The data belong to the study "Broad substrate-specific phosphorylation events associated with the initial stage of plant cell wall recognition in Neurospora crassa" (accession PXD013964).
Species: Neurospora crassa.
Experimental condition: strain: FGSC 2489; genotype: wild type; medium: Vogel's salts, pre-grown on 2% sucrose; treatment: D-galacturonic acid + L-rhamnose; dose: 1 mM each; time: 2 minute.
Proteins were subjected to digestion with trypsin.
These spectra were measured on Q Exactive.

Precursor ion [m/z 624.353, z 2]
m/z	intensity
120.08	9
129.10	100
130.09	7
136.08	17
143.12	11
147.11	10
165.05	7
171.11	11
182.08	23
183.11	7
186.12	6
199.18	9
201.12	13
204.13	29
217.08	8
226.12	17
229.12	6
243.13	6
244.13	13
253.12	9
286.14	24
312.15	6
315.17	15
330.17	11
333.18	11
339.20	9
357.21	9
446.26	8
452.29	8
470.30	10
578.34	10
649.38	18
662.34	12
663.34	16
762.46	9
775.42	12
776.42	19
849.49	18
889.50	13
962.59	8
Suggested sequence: VADLSLAAFGRK - very likely, 90%
Theoretical neutral mass: 1246.7034 Da | Protein: Adenosylhomocysteinase (cys-18, V5INR2) | Measured neutral mass: 1246.691 Da | Order not shown by the fragments: V1-A2, A8-R11
Peaks accounted for: imm. F 120.08 | y1-H2O+ 129.10 | y1-NH3+ 130.09 | a2+ 143.12 | y1+ 147.11 | b2+ 171.11 | b3+ 286.14 | y5+ 578.34 | y6+ 649.38 | y7+ 762.46 | y8+ 849.49 | y9+ 962.59